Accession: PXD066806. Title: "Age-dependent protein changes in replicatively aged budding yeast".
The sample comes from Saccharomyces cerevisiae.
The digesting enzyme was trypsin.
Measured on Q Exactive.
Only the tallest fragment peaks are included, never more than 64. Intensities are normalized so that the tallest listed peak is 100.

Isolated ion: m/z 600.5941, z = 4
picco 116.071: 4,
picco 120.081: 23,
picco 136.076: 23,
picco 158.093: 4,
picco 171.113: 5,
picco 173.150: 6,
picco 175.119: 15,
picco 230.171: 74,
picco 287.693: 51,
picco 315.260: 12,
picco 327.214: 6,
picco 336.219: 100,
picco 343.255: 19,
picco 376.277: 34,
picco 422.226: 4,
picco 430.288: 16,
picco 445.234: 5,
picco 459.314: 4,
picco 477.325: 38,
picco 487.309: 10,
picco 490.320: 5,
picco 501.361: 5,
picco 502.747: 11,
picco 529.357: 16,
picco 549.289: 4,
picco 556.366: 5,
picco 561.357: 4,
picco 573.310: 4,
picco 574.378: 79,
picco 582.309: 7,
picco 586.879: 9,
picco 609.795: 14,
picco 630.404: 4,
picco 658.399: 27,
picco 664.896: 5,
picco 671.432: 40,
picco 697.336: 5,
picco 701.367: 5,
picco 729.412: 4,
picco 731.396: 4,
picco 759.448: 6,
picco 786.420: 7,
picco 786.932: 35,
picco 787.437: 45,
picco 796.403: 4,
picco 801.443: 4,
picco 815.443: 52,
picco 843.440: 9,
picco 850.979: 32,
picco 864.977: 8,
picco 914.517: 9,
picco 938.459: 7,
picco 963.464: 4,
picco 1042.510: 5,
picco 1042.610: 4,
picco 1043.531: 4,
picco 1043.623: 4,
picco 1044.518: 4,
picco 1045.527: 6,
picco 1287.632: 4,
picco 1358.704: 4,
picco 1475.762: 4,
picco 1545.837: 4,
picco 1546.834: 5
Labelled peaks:
- y1 +K[TMT6plex], 376.277
- y2 +T, 477.325
- y3 +P, 574.378
- y3 2+, 287.693
- y4 +P, 671.432
- y4 2+, 336.219
- b1 +[TMT6plex]-I, 343.255
- b2 +S, 430.288
- b3 +V, 529.357
- b4 +E, 658.399
- b5 +E, 787.437
- b8 2+ +PSK[TMT6plex], 664.896
- b9 2+ +E, 729.412
- b10 2+ +D, 786.932
- b11 2+ +G, 815.443
- b12 2+ +V, 864.977
- y2-H2O, 459.314
- y3-H2O, 556.366
- y4-H2O 2+, 327.214
- a1, 315.260
- a3, 501.361
- a4, 630.404
- a5, 759.448
- internal K[TMT6plex]E, 487.309
- internal PSK[TMT6plex]ED, 786.420
- internal PSK[TMT6plex]EDG, 843.440
- whole tag, 230.171
Best candidate: [TMT6plex]-ISVEEPSK[TMT6plex]EDGVPPTK[TMT6plex]
Probability: 0.99
Molecular formula: C98[13C]12H182N21[15N]3O34
Bonds covered: 13 of 15
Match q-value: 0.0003
Measured neutral mass: 2398.347 Da
Residues the ladder does not order: P6-K8